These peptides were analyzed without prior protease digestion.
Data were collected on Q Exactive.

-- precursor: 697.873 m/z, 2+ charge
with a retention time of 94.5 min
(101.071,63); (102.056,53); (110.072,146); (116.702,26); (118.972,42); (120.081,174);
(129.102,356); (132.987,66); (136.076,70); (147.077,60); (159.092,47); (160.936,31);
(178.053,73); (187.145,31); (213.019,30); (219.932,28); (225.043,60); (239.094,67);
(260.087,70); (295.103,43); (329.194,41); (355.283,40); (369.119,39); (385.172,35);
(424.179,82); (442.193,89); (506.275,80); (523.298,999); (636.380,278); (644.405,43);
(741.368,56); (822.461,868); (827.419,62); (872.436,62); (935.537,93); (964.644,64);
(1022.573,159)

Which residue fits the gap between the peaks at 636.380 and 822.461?
Spacing 186.081 -> tryptophan (W), residue mass 186.079.

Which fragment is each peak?
329.194 y3; 523.298 y5; 636.380 y6; 822.461 y7; 935.537 y8; 1022.573 y9; 260.087 b3; 506.275 y5-17; 442.193 b5-18; 159.092 imm W

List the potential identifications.
#1 DGSLSLWLPPGPR - 99%

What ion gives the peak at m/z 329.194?
Assignment for m/z 329.194: y3, i.e. the last 3 residues (GPR), charge 1+.

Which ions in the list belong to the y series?
y3, y5, y6, y7, y8 and y9.

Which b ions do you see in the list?
b3.